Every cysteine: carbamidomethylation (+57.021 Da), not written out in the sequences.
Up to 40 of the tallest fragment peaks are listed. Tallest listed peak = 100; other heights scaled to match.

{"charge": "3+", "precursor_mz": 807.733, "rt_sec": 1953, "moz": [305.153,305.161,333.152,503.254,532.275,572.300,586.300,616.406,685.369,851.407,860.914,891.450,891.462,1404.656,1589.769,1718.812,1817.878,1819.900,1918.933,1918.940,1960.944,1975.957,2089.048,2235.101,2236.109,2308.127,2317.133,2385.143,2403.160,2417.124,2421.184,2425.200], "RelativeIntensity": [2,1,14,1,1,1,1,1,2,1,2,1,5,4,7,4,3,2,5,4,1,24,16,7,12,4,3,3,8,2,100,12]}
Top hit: NAFIGTVEGKPEDTACDKVIEK
Conf.: firm, 99%
Matched intensity: 79%; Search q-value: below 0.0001; Measured neutral mass: 2420.177 Da
Assigned peaks: precursor = 2421.184; y18 = 1975.957; y19 = 2089.048; b3 = 333.152; y20 = 2236.109; y14 = 1589.769; y7 = 891.462; y17 = 1918.940; y15 = 1718.812; y12 = 1404.656; y16 = 1817.878; b7-H2O = 685.369; y15-NH3++ = 851.407; a3 = 305.161; y9++ = 532.275; y5 = 616.406; b6-H2O = 586.300; b5 = 503.254

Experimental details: Peptides were generated by digestion with trypsin.